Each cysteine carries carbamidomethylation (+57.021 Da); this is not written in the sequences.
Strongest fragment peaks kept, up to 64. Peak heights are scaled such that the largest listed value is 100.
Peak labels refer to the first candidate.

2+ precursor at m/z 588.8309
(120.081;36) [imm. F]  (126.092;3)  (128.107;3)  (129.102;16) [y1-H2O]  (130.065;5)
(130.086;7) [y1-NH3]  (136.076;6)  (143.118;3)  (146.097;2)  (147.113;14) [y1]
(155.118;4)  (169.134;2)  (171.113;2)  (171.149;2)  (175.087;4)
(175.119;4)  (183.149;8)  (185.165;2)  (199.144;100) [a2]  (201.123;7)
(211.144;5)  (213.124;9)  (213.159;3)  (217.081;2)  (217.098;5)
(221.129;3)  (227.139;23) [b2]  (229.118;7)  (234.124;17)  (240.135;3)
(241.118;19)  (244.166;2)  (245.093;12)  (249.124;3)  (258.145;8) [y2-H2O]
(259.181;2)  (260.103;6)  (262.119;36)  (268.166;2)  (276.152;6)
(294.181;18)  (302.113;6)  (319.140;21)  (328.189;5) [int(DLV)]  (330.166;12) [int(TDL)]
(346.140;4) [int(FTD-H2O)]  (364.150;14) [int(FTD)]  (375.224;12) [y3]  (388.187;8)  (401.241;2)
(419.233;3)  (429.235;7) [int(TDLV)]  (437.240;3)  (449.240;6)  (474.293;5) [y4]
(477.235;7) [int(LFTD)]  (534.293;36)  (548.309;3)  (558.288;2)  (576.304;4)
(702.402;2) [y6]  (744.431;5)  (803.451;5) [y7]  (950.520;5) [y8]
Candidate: (+26.02)-SLFTDLVVEK (very likely, 90%)
Monoisotopic mass: 1175.6438 Da | Cleavages seen: 6 of 9 | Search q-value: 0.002 | Observed mass: 1175.647 Da

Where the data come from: Protease used: trypsin. Fragmentation by HCD; spectra measured on Q Exactive.